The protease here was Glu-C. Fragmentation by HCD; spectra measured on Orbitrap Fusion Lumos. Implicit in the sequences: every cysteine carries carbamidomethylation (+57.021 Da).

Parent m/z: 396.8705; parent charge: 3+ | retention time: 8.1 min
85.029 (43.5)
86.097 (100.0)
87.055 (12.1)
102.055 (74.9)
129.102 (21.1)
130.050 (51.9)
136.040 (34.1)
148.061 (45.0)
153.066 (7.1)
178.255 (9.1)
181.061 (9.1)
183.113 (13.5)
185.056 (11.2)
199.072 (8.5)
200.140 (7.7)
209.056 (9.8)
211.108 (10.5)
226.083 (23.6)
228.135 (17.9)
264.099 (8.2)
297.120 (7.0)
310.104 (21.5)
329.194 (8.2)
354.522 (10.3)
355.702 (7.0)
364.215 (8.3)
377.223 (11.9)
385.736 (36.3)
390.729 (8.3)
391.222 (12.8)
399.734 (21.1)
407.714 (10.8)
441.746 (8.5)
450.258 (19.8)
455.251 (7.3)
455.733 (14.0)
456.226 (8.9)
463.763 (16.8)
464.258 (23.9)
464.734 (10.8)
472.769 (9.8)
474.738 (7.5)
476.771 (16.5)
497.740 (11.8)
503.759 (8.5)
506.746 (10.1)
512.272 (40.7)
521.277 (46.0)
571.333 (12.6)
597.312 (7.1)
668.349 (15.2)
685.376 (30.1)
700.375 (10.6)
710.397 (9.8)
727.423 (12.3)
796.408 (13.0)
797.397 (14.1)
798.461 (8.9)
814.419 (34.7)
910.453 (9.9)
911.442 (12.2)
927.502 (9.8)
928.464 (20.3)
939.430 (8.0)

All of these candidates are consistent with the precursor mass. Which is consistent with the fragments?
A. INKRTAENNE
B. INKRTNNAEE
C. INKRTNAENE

C, i.e. INKRTNAENE. The number of matched b and y ions is 5 for A, 5 for B and 9 for C.

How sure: 99%
Peak labels:
* 86.097 = imm(L/I)
* 87.055 = imm(N)
* 102.055 = imm(E)
* 130.050 = y1-H2O
* 148.061 = y1
* 200.140 = a2
* 211.108 = b2-NH3
* 228.135 = b2
* 355.702 = b6-NH3^2
* 364.215 = b6^2
* 390.729 = b7-H2O^2
* 391.222 = b7-NH3^2
* 399.734 = b7^2
* 455.251 = b8-H2O^2
* 464.258 = b8^2
* 512.272 = b9-H2O^2
* 521.277 = b9^2
* 710.397 = b6-NH3
* 727.423 = b6
* 798.461 = b7
* 927.502 = b8